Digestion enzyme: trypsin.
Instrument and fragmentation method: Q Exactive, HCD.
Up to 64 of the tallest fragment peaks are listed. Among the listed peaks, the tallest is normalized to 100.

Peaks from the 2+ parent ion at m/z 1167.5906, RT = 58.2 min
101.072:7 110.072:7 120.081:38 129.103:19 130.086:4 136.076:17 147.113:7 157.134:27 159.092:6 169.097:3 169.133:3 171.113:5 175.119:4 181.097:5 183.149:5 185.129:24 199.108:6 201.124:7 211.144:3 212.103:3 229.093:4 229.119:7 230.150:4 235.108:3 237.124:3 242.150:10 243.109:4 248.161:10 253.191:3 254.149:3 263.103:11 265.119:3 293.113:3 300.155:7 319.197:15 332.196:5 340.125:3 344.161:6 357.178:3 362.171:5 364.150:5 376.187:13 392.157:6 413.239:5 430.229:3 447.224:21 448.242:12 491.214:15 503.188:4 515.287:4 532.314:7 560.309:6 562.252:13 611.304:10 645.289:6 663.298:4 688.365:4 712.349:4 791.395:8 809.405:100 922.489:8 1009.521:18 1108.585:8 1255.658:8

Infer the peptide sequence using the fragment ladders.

With a charge of 2+, the precursor at m/z 1167.5906 amounts to 2333.167 Da as a neutral molecule.

y-ion series, C-terminus onward, starting at 19.018 (water plus a proton):
y1 147.113: +128.095 = K
y2 248.161: +101.048 = T
y3 319.197: +71.036 = A
y4 448.242: +129.045 = E
y5 611.304: +163.062 = Y
y6 712.349: +101.045 = T
y7 809.405: +97.056 = P
y8 922.489: +113.084 = L/I
y9 1009.521: +87.032 = S
y10 1108.585: +99.064 = V
y11 1255.658: +147.073 = F
Intact peptide (MH+) less the final y ion: 1078.52 = an unassigned stretch

b series, N-terminal residue first, counted from a proton (1.007):
b2 185.129: +184.122 = a gap that could be A + L/I
b3 332.196: +147.067 = F
b4 447.224: +115.028 = D
b5 560.309: +113.085 = L/I
b6 688.365: +128.056 = Q

From b 688.365, y 1255.658 and the neutral mass: 391.16 = an unassigned stretch

Combined: {184.122}FDLQ{391.16}FVSLPTYEATK. These steps give only the mass of each gap. L = Leu or Ile.

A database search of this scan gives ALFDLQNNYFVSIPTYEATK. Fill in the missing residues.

184.122 Da is AL, whose residues add up to 184.121.
391.16 Da is NNY, whose residues add up to 391.149.
Total: 2333.158 Da calculated, 2333.167 Da from the precursor.

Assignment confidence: very strong
Annotated peaks:
147.113 y1
248.161 y2
319.197 y3
448.242 y4
611.304 y5
712.349 y6
809.405 y7
922.489 y8
1009.521 y9
1108.585 y10
1255.658 y11
185.129 b2
332.196 b3
447.224 b4
560.309 b5
688.365 b6
129.103 y1-H2O
130.086 y1-NH3
230.150 y2-H2O
430.229 y4-H2O
791.395 y7-H2O
157.134 a2
532.314 a5
171.113 int PT-CO
181.097 int PT-H2O
183.149 int IP-CO
199.108 int PT
201.124 int SI
211.144 int IP
229.093 int NN
229.119 int DL
235.108 int FD-CO
237.124 int TY-CO
242.150 int LQ
243.109 int QN
263.103 int FD
265.119 int TY
293.113 int YE
344.161 int PTY-H2O
357.178 int DLQ
362.171 int PTY
364.150 int YEA
376.187 int LFD
392.157 int NNY
491.214 int PTYE
562.252 int PTYEA
663.298 int PTYEAT
101.072 immonium Q
120.081 immonium F
136.076 immonium Y